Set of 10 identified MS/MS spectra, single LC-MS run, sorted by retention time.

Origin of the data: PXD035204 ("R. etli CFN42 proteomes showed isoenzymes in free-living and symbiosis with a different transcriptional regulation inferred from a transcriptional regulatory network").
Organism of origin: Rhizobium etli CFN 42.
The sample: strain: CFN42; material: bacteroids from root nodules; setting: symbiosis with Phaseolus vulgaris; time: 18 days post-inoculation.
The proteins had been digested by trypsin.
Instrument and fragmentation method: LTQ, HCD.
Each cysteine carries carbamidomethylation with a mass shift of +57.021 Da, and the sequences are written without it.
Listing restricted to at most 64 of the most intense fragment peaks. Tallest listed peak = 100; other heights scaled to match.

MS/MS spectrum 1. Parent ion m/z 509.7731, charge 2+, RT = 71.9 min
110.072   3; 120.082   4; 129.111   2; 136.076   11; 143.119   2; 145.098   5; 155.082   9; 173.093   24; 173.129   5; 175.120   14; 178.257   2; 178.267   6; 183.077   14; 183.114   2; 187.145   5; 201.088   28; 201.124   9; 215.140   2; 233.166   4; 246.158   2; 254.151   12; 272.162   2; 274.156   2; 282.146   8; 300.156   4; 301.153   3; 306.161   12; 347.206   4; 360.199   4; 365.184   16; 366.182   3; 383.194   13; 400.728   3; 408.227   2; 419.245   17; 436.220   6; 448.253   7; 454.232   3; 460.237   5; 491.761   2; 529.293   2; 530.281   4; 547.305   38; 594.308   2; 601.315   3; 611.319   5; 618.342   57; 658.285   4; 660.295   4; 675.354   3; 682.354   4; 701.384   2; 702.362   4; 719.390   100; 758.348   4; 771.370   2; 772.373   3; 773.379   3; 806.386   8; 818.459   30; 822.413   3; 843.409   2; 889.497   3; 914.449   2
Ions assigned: 175.12 (y_1+), 306.16 (y_2+), 419.25 (y_3+), 547.31 (y_4+), 274.16 (y_4++), 618.34 (y_5+), 719.39 (y_6+), 360.20 (y_6++), 818.46 (y_7+), 889.50 (y_8+), 201.09 (b_2+), 300.16 (b_3+), 529.29 (y_4-H2O+), 530.28 (y_4-NH3+), 601.32 (y_5-NH3+), 701.38 (y_6-H2O+), 702.36 (y_6-NH3+), 400.73 (y_7-H2O++), 183.08 (b_2-H2O+), 282.15 (b_3-H2O+), 383.19 (b_4-H2O+), 454.23 (b_5-H2O+), 173.09 (a_2+), 272.16 (a_3+), 173.13 (internal VT-CO), 183.11 (internal VT-H2O), 201.12 (internal VT), 301.15 (internal TAQ)
Sequences that fit:
#1 EAVTAQLMR (firm, 99%)
Monoisotopic mass: 1017.5277 Da
Share of listed intensity explained: 71%
Bonds covered: 8 of 8
Protein match: Protein translocase subunit SecA (secA, Q2K3R7)
Species: Rhizobium etli
Order not fixed by the main ion series: none
Likely interfering peptide: VEHYEIAAYTTAR, charge 3, m/z 508.59; its peaks: 246.16 (y_2+), 347.21 (y_3+), 448.25 (y_4+), 611.32 (y_5+), 658.29 (b_5+), 682.35 (y_6+), 771.37 (b_6+)

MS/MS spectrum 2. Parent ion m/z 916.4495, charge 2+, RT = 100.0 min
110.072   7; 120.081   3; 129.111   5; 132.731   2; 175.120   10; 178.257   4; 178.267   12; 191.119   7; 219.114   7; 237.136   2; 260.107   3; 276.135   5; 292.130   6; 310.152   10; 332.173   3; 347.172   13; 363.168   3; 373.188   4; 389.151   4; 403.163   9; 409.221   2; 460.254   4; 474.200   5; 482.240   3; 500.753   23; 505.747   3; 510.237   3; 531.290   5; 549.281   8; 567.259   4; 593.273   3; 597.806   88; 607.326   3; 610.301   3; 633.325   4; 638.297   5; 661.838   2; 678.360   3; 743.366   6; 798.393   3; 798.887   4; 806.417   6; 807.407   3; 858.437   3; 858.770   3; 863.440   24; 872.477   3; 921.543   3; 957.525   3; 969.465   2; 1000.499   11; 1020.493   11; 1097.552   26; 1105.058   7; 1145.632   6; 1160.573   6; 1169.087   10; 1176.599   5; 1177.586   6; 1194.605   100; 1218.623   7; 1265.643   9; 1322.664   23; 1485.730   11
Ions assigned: 175.12 (y_1+), 460.25 (y_4+), 607.33 (y_5+), 678.36 (y_6+), 806.42 (y_8+), 863.44 (y_9+), 1000.50 (y_10+), 500.75 (y_10++), 1097.55 (y_11+), 549.28 (y_11++), 1194.61 (y_12+), 597.81 (y_12++), 1265.64 (y_13+), 633.33 (y_13++), 1322.66 (y_14+), 661.84 (y_14++), 1485.73 (y_15+), 743.37 (y_15++), 219.11 (b_2+), 347.17 (b_3+), 510.24 (b_4+), 567.26 (b_5+), 638.30 (b_6+), 969.47 (b_9+), 1176.60 (y_12-H2O+), 1177.59 (y_12-NH3+), 798.39 (y_16-H2O++), 798.89 (y_16-NH3++), 191.12 (a_2+), 482.24 (a_4+), 610.30 (a_6+), 276.14 (internal FQ), 292.13 (internal QY), 332.17 (internal PPH), 110.07 (imm(H)), 120.08 (imm(F))
Sequences that fit:
#1 AFQYGAPPHGGAAFGIDR (firm, 99%)
Monoisotopic mass: 1830.8802 Da
Share of listed intensity explained: 76%
Bonds covered: 13 of 17
Protein match: Aspartate--tRNA(Asp/Asn) ligase (aspS, Q2KA36)
Species: Rhizobium etli
Order not fixed by the main ion series: A1-F2, G11-A12, G15-D17

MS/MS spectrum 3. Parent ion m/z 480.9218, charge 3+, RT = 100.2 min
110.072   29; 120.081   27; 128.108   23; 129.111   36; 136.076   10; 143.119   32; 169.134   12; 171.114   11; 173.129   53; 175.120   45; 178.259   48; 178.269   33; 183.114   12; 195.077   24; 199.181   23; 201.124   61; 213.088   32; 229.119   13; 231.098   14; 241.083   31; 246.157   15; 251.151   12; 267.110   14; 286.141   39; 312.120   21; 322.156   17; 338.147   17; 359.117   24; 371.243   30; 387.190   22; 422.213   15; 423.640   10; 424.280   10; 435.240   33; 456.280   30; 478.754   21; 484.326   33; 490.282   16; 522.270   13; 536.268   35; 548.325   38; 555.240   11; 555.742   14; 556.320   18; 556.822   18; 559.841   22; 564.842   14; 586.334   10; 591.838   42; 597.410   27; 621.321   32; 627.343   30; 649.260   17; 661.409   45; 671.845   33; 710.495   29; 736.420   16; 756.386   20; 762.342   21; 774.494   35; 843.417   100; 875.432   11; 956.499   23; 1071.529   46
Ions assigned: 175.12 (y_1+), 322.16 (y_2+), 435.24 (y_3+), 548.33 (y_4+), 661.41 (y_5+), 774.49 (y_6+), 456.28 (y_7++), 556.32 (y_9++), 591.84 (y_10++), 371.24 (y_3-CH4SO+), 484.33 (y_4-CH4SO+), 597.41 (y_5-CH4SO+), 710.50 (y_6-CH4SO+), 424.28 (y_7-CH4SO++), 559.84 (y_10-CH4SO++), 241.08 (b_2-H2O+), 312.12 (b_3-H2O+), 649.26 (b_6-H2O+), 762.34 (b_7-H2O+), 875.43 (b_8-H2O+), 231.10 (a_2+), 338.15 (internal AEH), 110.07 (imm(H)), 556.82 (y_9++ 13C)
Sequences that fit:
#1 EEAAEHLLLIM[+15.9949]R (firm, 99%)
Monoisotopic mass: 1439.7443 Da
Share of listed intensity explained: 38%
Bonds covered: 9 of 11
Protein match: Thioredoxin (trxA2, Q2K362)
Species: Rhizobium etli
Order not fixed by the main ion series: A4-E5

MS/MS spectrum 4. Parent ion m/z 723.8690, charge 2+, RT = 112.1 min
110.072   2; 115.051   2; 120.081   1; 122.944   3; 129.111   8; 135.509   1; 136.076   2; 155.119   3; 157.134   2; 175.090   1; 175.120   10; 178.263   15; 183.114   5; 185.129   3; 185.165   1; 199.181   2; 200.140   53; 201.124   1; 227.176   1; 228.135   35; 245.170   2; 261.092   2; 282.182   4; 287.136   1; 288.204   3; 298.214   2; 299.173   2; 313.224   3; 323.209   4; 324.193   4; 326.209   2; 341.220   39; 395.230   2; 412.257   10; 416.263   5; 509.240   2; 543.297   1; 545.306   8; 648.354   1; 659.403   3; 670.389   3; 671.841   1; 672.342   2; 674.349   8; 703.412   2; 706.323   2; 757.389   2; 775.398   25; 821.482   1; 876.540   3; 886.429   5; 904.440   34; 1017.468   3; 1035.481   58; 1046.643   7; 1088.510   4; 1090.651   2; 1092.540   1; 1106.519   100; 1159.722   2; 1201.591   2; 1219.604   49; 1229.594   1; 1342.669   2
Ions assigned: 175.12 (y_1+), 288.20 (y_2+), 416.26 (y_3+), 545.31 (y_4+), 674.35 (y_5+), 775.40 (y_6+), 904.44 (y_7+), 1035.48 (y_8+), 1106.52 (y_9+), 1219.60 (y_10+), 228.14 (b_2+), 341.22 (b_3+), 412.26 (b_4+), 543.30 (b_5+), 672.34 (b_6+), 757.39 (y_6-H2O+), 886.43 (y_7-H2O+), 1017.47 (y_8-H2O+), 509.24 (y_8-H2O++), 1088.51 (y_9-H2O+), 1201.59 (y_10-H2O+), 323.21 (b_3-H2O+), 324.19 (b_3-NH3+), 395.23 (b_4-NH3+), 200.14 (a_2+), 313.22 (a_3+), 157.13 (internal LA-CO), 185.13 (internal LA), 199.18 (internal LL-CO), 227.18 (internal LL), 261.09 (internal ME), 298.21 (internal LLA)
Sequences that fit:
#1 NLLAMETEEQIR (firm, 99%)
Monoisotopic mass: 1445.7184 Da
Share of listed intensity explained: 85%
Bonds covered: 10 of 11
Protein match: Dihydroxy-acid dehydratase protein (ilvDc, Q2K192)
Species: Rhizobium etli
Order not fixed by the main ion series: N1-L2

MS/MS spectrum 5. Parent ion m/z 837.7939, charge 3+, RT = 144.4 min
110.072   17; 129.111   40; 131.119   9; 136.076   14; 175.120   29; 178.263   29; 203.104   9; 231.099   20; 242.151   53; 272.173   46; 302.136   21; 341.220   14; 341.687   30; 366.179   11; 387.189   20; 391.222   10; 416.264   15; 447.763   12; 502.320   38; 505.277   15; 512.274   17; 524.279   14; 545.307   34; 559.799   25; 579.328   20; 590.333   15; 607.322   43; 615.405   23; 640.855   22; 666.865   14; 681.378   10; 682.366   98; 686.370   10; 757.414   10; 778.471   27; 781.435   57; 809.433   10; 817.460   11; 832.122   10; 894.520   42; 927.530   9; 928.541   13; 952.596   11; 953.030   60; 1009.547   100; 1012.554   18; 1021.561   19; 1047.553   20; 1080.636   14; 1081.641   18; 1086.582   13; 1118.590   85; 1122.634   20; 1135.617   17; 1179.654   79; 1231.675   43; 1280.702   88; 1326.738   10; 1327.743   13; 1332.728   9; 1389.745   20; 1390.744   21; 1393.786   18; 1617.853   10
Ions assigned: 175.12 (y_1+), 416.26 (y_3+), 545.31 (y_4+), 682.37 (y_5+), 341.69 (y_5++), 781.44 (y_6+), 391.22 (y_6++), 894.52 (y_7+), 447.76 (y_7++), 1009.55 (y_8+), 505.28 (y_8++), 1122.63 (y_9+), 1179.65 (y_10+), 590.33 (y_10++), 1280.70 (y_11+), 640.86 (y_11++), 1393.79 (y_12+), 953.03 (y_17++), 1021.56 (y_18++), 1135.62 (y_20++), 757.41 (y_20+++), 242.15 (b_2+), 341.22 (b_3+), 607.32 (b_5+), 817.46 (b_7+), 1047.55 (b_9+), 524.28 (b_9++), 1118.59 (b_10+), 559.80 (b_10++), 1231.68 (b_11+), 1332.73 (b_12+), 666.87 (b_12++), 1389.75 (b_13+), 1617.85 (b_15+), 809.43 (b_15++), 1012.55 (y_18-H2O++), 686.37 (b_6-H2O+), 579.33 (a_5+), 832.12 (p-NH3+++), 203.10 (internal TE-CO), 231.10 (internal TE), 302.14 (internal TEA), 366.18 (internal VEH), 387.19 (internal TGID), 512.27 (internal PITEA), 110.07 (imm(H)), 1390.74 (b_13+ 13C)
Sequences that fit:
#1 LQVEHPITEAITGIDLVHEQIR (firm, 99%)
Monoisotopic mass: 2510.3493 Da
Share of listed intensity explained: 80%
Bonds covered: 17 of 21
Protein match: Biotin carboxylase (accCch, Q2K926)
Species: Rhizobium etli
Order not fixed by the main ion series: L1-Q2, P6-I7, T8-E9, Q20-I21

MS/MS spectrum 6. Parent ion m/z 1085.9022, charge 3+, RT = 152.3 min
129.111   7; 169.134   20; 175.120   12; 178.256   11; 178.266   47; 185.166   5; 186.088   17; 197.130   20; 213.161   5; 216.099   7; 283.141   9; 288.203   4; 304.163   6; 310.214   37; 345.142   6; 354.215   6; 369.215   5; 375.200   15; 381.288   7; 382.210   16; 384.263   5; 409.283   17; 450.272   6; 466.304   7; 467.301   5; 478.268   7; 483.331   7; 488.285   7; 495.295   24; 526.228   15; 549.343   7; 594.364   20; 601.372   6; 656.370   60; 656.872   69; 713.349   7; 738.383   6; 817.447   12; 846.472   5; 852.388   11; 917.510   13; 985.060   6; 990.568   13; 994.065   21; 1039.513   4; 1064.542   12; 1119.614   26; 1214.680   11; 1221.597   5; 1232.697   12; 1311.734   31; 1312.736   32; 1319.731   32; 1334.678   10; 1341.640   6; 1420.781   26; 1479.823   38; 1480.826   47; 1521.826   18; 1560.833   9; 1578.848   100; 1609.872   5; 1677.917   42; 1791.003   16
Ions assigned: 175.12 (y_1+), 288.20 (y_2+), 846.47 (y_7+), 917.51 (y_8+), 1214.68 (y_11+), 1311.73 (y_12+), 656.37 (y_12++), 1479.82 (y_14+), 213.16 (b_2+), 310.21 (b_3+), 738.38 (b_7+), 1064.54 (b_10+), 185.17 (a_2+), 345.14 (internal SQE), 369.22 (internal PTAV), 526.23 (internal PGNQE), 656.87 (y_12++ 13C), 1312.74 (y_12+ 13C), 1480.83 (y_14+ 13C)
Sequences that fit:
#1 IVPGNQEPTQPTAVSQEPAPPSIATSLQELR (good, 85%)
#2 anything else (speculative, 15%)
Monoisotopic mass: 3254.6783 Da
Share of listed intensity explained: 38%
Bonds covered: 11 of 30
Protein match: Mechanosensitive ion channel protein (RHE_CH02151, Q2K8A2)
Species: Rhizobium etli
Order not fixed by the main ion series: I1-V2, G4-E7, P8-Q10, P11-E17, P18-A19, P21-I23, T25-E29

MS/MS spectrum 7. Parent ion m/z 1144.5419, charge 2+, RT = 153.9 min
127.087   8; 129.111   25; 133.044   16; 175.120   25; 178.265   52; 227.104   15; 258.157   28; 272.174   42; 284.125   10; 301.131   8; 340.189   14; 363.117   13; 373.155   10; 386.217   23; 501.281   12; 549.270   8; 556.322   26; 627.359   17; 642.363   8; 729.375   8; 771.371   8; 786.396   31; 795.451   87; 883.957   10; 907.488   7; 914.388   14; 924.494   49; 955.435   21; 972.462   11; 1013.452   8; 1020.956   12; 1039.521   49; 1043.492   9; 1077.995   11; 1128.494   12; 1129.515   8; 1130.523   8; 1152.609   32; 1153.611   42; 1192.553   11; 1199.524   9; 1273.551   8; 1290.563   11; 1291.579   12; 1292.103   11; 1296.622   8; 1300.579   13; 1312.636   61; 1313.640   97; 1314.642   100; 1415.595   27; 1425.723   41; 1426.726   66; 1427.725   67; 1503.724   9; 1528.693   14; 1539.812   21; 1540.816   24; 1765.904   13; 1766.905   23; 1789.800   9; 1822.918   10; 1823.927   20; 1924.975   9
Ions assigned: 175.12 (y_1+), 914.39 (y_8+), 1013.45 (y_9+), 1128.49 (y_10+), 1199.52 (y_11+), 1300.58 (y_12+), 1415.60 (y_13+), 1528.69 (y_14+), 1789.80 (y_16+)
Sequences that fit:
#1 SLAAGVNFIDTADVYSSGESER (good, 90%)
Monoisotopic mass: 2287.0604 Da
Share of listed intensity explained: 9%
Bonds covered: 9 of 21
Protein match: Probable oxidoreductase protein (RHE_CH00818, Q2KC07)
Species: Rhizobium etli
Order not fixed by the main ion series: S1-V6, N7-F8, Y15-E21
Likely interfering peptide: AMCTGPELLCLDEPAAGLNPR, charge 2, m/z 1143.05; its peaks: 272.17 (y_2+), 363.12 (b_3+), 386.22 (y_3+), 556.32 (y_5+), 627.36 (y_6+), 795.45 (y_8+), 924.49 (y_9+), 1039.52 (y_10+), 1152.61 (y_11+), 1312.64 (y_12+), 1425.72 (y_13+)

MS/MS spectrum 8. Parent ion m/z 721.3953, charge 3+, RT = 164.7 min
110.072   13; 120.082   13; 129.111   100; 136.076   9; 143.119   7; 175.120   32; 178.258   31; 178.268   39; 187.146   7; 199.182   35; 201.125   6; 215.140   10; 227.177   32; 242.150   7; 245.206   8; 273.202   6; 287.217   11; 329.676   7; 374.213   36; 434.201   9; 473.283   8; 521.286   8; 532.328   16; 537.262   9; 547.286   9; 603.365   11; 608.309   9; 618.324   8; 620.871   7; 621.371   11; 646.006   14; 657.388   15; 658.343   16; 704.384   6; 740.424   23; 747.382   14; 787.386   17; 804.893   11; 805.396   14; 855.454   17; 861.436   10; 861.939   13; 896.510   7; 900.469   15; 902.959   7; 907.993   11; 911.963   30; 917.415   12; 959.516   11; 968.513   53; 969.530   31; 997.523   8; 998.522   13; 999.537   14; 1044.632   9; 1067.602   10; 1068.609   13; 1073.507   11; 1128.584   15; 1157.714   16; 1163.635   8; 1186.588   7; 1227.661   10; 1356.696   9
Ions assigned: 175.12 (y_1+), 521.29 (y_4+), 658.34 (y_5+), 329.68 (y_5++), 787.39 (y_6+), 900.47 (y_7+), 999.54 (y_8+), 1128.58 (y_9+), 1227.66 (y_10+), 1356.70 (y_11+), 747.38 (y_12++), 804.89 (y_13++), 861.44 (y_14++), 911.96 (y_15++), 608.31 (y_15+++), 968.51 (y_16++), 646.01 (y_16+++), 227.18 (b_2+), 1163.64 (b_10+), 902.96 (y_15-H2O++), 199.18 (a_2+), 110.07 (imm(H)), 120.08 (imm(F)), 805.40 (y_13++ 13C), 861.94 (y_14++ 13C)
Sequences that fit:
#1 LLITLDHEVEVLEHQFAR (firm, 99%)
Monoisotopic mass: 2161.1532 Da
Share of listed intensity explained: 42%
Bonds covered: 14 of 17
Protein match: Soluble pyridine nucleotide transhydrogenase (GGE46_001156, A0A7W6Y689)
Species: Rhizobium etli
Order not fixed by the main ion series: Q15-A17

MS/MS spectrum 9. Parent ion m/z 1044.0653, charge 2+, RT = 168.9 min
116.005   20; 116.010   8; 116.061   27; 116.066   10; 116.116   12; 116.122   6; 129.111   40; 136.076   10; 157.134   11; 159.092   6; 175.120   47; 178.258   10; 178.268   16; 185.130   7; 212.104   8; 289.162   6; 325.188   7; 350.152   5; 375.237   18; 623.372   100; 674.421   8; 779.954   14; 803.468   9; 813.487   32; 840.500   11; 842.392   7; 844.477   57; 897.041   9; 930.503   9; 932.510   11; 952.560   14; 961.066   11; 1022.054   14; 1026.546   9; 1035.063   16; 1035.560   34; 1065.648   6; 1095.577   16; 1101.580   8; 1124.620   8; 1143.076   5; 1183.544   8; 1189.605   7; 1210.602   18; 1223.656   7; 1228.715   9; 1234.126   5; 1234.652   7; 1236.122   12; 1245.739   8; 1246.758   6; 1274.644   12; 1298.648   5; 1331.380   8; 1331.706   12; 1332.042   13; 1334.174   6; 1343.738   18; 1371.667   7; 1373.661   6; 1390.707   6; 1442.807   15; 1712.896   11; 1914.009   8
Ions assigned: 175.12 (y_1+), 375.24 (y_3+), 813.49 (y_7+), 1245.74 (y_10+), 623.37 (y_10++), 779.95 (y_13++), 844.48 (y_14++), 930.50 (y_16++), 842.39 (b_8+), 1274.64 (b_11+), 1712.90 (b_15+), 952.56 (y_8-NH3+), 1065.65 (y_9-NH3+), 1228.72 (y_10-NH3+), 1343.74 (y_11-NH3+), 1442.81 (y_12-NH3+), 1035.06 (p-H2O++), 1035.56 (p-NH3++), 136.08 (imm(Y))
Sequences that fit:
#1 LNGDEVVDYLRPVLETVR (good, 90%)
Monoisotopic mass: 2086.1059 Da
Share of listed intensity explained: 49%
Bonds covered: 7 of 17
Protein match: Uroporphyrinogen decarboxylase (hemE, Q2K2R7)
Species: Rhizobium etli
Order not fixed by the main ion series: L1-N2, G3-D4, V6-D8, Y9-R11, P12-E15, T16-V17

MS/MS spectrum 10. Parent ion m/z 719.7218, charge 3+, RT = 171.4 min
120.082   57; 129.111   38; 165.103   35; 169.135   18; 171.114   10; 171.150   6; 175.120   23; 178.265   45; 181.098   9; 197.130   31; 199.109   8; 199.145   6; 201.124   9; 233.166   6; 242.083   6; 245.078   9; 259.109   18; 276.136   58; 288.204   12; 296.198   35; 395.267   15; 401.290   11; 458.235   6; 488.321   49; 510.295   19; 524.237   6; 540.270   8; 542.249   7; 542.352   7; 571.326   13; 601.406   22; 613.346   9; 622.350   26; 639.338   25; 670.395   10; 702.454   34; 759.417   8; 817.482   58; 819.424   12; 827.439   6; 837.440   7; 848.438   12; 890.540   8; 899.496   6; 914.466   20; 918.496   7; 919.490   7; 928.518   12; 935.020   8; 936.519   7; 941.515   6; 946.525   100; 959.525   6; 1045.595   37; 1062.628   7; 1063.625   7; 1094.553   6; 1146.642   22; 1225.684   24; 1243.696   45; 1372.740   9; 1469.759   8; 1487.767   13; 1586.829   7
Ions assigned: 175.12 (y_1+), 288.20 (y_2+), 401.29 (y_3+), 488.32 (y_4+), 601.41 (y_5+), 702.45 (y_6+), 817.48 (y_7+), 946.53 (y_8+), 1045.60 (y_9+), 1146.64 (y_10+), 1243.70 (y_11+), 622.35 (y_11++), 1372.74 (y_12+), 1487.77 (y_13+), 1586.83 (y_14+), 941.52 (y_17++), 276.14 (b_2+), 571.33 (b_5+), 670.40 (b_6+), 914.47 (b_8+), 928.52 (y_8-H2O+), 1225.68 (y_11-H2O+), 613.35 (y_11-H2O++), 1469.76 (y_13-H2O+), 259.11 (b_2-NH3+), 1094.55 (b_10-H2O+), 169.14 (internal PV-CO), 171.11 (internal PT-CO), 171.15 (internal VV-CO), 181.10 (internal PT-H2O), 197.13 (internal PV), 199.11 (internal PT), 199.15 (internal VV), 201.12 (internal TV), 245.08 (internal DE), 296.20 (internal PVV), 395.27 (internal PVVV), 510.30 (internal PVVVD), 542.25 (internal PTVED), 639.34 (internal PVVVDE), 120.08 (imm(F))
Sequences that fit:
#1 FQPVVVDEPTVEDTISILR (firm, 99%)
Monoisotopic mass: 2156.1365 Da
Share of listed intensity explained: 78%
Bonds covered: 15 of 18
Protein match: Chaperone protein ClpB (clpB, Q2K3T4)
Species: Rhizobium etli
Order not fixed by the main ion series: F1-Q2, P3-V5